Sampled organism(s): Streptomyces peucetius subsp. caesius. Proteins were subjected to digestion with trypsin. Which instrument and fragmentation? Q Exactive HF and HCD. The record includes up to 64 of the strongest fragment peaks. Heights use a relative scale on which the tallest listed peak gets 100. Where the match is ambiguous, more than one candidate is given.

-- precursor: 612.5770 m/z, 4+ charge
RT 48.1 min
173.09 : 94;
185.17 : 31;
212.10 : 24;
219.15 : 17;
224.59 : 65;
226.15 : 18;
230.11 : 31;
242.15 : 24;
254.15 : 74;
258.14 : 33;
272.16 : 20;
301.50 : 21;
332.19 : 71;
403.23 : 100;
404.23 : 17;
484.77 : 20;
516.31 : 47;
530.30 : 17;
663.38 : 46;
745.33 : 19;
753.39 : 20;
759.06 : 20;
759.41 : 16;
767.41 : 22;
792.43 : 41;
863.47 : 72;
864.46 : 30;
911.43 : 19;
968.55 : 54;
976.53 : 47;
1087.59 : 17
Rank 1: TAGTIVKDEGEGGKQLAEFLAGQK
Confidence: 0.90
Intensity explained: 66%
Backbone bonds with an ion: 9 of 23
Observed mass: 2446.279 Da
Order not shown by the fragments: T1-A2, T4-Q15, G22-K24
Assigned peaks:
173.09 : 94 "b2+";
185.17 : 31 "?";
212.10 : 24 "b3-H2O+";
219.15 : 17 "?";
224.59 : 65 "?";
226.15 : 18 "?";
230.11 : 31 "b3+";
242.15 : 24 "internal-QL";
254.15 : 74 "internal-GTI-H2O";
258.14 : 33 "y2-NH3+";
272.16 : 20 "internal-GTI";
301.50 : 21 "?";
332.19 : 71 "y3+";
403.23 : 100 "y4+";
404.23 : 17 "?";
484.77 : 20 "?";
516.31 : 47 "y5+";
530.30 : 17 "?";
663.38 : 46 "y6+";
745.33 : 19 "?";
753.39 : 20 "?";
759.06 : 20 "y22+++";
759.41 : 16 "?";
767.41 : 22 "?";
792.43 : 41 "y7+";
863.47 : 72 "y8+";
864.46 : 30 "?";
911.43 : 19 "?";
968.55 : 54 "?";
976.53 : 47 "y9+";
1087.59 : 17 "y10-NH3+"